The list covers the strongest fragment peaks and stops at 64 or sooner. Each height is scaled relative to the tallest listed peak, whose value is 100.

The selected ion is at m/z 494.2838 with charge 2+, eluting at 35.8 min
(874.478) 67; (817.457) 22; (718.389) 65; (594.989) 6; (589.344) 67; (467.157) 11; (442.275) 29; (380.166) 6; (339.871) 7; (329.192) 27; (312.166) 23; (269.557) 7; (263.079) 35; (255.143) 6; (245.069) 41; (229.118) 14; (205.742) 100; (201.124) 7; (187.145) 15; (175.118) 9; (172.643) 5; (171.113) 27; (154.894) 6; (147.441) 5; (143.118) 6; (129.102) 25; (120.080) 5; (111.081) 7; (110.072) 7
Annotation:
y1 +R 175.118
y3 +GP 329.192
y4 +I 442.275
y5 +F 589.344
y6 +E 718.389
y7 +V 817.457
y8 +G 874.478
b2 +LG 171.113
y2-NH3 255.143
y3-NH3 312.166
a2 143.118
internal-VE-CO 201.124
internal-VE 229.118
Imm-F 120.080
Plausible peptides:
- LGVEFIGPR (99%)
Modifications: none | Molecular formula: C46H74N12O12 | Calculated mass: 986.5549 Da | Explained intensity: 57% | Backbone bonds with an ion: 7 of 8 | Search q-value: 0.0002 | Protein: Coenzyme A biosynthesis bifunctional protein CoaBC (coaBC, E7FHA4) | Protein positions: 158-166 | Taxon: Pyrococcus furiosus | Precursor neutral mass: 986.553 Da | Stretches of unproven order: G7-P8

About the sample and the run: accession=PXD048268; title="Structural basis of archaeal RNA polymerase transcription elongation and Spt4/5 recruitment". Species of origin: Pyrococcus furiosus. Conditions of this sample: strain: HisOnly; material: His-tag affinity eluate from cell lysate; genotype: plasmid expressing 6xHis-tag only; treatment: pulldown bait: His-tag only (control); time: 12 hours growth; medium: half-strength SME with yeast extract, peptone, pyruvate; setting: 95 °C, anaerobic. Protease for the digest: trypsin. Instrument: Q Exactive HF.